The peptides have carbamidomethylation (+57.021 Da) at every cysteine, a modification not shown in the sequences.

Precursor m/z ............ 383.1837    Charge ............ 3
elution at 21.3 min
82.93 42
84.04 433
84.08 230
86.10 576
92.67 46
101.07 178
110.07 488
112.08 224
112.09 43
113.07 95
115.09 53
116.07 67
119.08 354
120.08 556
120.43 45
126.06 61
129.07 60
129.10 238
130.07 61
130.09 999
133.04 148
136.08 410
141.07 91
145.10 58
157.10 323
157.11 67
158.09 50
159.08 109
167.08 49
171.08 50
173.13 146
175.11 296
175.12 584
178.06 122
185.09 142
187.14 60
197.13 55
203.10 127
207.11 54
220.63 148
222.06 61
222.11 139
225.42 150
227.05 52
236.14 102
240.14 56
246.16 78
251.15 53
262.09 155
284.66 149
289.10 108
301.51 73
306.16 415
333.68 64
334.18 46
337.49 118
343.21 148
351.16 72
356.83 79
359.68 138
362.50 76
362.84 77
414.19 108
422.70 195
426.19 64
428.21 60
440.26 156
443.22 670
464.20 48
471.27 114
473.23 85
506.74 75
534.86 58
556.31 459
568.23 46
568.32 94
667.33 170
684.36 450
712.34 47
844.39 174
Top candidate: TTTCQLHMR (confidence 0.99)
Formula: C45H78N16O15S2 | Matched intensity: 46% | Backbone bonds with an ion: 7 of 8 | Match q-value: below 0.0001 | Residues whose order the peaks leave open: none
Identified fragments: 443.22 y3+; 175.12 y1+; 86.10 immonium L/I; 110.07 immonium H; 556.31 y4+; 684.36 y5+; 84.04 immonium Q-NH3; 306.16 y2+; 175.11 a2+; 422.70 y6++; 101.07 immonium Q; 844.39 y6+; 667.33 y5-NH3+; 133.04 immonium C(cam); 185.09 b2-H2O+; 222.11 y3++; 203.10 b2+; 414.19 y6-NH3++; 473.23 y7++; 157.11 y1-H2O+; 426.19 y3-NH3+; 158.09 y1-NH3+; 334.18 y5-NH3++; 112.09 immonium R-NH3

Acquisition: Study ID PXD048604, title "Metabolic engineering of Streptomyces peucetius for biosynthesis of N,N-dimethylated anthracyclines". The sample originates from Streptomyces peucetius subsp. caesius. The protease here was trypsin. Which instrument and fragmentation? Q Exactive HF and HCD.